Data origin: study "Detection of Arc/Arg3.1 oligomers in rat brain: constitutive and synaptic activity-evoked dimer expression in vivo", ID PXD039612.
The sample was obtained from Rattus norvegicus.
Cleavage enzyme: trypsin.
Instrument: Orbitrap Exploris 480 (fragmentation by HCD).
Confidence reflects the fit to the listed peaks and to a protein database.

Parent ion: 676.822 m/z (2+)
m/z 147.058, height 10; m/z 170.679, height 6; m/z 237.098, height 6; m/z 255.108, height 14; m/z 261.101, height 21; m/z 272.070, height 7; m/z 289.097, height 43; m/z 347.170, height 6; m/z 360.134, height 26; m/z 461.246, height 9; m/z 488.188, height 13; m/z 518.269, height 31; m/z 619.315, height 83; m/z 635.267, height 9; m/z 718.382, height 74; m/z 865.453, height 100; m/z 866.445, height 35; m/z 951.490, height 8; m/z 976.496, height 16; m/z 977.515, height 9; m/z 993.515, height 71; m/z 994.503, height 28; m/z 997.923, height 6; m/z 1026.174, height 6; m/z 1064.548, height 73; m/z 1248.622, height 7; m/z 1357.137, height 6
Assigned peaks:
461.246	y_4
518.269	y_5 +G
619.315	y_6 +T
718.382	y_7 +V
865.453	y_8 +F
993.515	y_9 +Q
1064.548	y_10 +A
289.097	b_2 +NC(+71.04)
360.134	b_3 +A
488.188	b_4 +Q
635.267	b_5 +F
976.496	y_9-NH3
272.070	b_2-NH3
261.101	a_2
347.170	internal AQF
Sequence: NC(+71.04)AQFVTGSQAR (confidence 75%)
Precursor neutral mass: 1351.629 Da